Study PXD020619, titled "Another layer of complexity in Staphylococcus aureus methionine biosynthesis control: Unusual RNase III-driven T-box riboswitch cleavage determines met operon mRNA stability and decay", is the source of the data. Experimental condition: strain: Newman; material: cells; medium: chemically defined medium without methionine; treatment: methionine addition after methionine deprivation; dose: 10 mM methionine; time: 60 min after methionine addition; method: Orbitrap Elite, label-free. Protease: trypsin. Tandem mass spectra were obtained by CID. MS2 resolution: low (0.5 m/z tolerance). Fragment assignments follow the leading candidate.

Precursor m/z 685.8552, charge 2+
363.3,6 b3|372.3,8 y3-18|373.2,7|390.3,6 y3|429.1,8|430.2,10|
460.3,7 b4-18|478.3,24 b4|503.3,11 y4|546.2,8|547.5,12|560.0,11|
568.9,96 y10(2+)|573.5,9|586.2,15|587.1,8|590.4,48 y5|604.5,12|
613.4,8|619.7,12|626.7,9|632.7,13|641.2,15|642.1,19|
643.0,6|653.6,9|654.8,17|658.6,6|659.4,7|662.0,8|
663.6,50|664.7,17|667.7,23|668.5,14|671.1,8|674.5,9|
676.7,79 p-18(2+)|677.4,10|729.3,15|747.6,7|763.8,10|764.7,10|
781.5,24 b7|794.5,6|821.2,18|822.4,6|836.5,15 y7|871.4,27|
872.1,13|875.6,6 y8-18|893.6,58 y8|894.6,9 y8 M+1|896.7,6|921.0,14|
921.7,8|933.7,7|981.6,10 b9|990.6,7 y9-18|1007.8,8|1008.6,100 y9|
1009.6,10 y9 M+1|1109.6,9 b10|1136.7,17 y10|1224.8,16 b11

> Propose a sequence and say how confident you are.
SFKDGFVSIQDK - 90%

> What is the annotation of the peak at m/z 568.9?
m/z: 568.9 | Ion: y10(2+) | Description: the last 10 residues (KDGFVSIQDK), charge 2+